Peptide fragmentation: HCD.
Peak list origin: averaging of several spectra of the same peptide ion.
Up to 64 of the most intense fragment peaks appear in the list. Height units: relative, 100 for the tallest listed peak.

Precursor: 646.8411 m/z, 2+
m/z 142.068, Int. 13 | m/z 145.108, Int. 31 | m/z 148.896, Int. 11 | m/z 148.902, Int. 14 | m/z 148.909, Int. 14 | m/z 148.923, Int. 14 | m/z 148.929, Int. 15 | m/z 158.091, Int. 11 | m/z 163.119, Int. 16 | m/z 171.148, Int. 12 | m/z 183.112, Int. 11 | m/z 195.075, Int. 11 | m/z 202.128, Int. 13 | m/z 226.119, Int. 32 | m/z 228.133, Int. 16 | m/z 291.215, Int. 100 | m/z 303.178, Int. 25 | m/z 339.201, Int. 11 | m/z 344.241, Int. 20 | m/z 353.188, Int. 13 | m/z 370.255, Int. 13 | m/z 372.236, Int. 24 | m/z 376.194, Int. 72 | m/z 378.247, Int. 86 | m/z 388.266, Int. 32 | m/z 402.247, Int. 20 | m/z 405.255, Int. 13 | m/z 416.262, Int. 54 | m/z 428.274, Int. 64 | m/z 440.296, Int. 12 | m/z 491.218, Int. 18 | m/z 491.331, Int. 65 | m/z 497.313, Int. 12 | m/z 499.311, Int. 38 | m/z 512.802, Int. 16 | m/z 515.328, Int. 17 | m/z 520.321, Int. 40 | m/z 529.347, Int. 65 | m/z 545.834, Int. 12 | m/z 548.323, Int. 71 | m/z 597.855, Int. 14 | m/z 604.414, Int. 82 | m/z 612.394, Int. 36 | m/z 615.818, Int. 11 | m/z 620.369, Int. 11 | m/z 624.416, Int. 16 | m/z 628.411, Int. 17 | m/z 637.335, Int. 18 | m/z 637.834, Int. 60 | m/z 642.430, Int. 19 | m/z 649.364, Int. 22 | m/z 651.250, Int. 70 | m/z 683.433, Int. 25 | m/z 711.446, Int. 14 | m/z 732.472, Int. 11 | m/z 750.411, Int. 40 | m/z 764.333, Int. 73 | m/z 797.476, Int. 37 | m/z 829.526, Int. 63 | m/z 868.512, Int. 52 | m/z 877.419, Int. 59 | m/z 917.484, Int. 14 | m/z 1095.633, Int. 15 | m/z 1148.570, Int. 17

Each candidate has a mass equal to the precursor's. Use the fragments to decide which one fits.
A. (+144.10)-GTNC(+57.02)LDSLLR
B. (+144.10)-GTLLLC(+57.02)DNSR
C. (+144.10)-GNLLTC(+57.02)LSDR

The answer is B. Matched ions (b and y): 2 for A, 11 for B and 1 for C.

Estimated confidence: 0.99
Peaks accounted for: 376.194: y3; 491.218: y4; 651.250: y5; 764.333: y6; 877.419: y7; 202.128: b1; 303.178: b2; 416.262: b3; 529.347: b4; 642.430: b5; 917.484: b7; 158.091: y1-NH3; 624.416: b5-H2O; 388.266: a3; 637.834: prec-H2O^2; 145.108: cleaved tag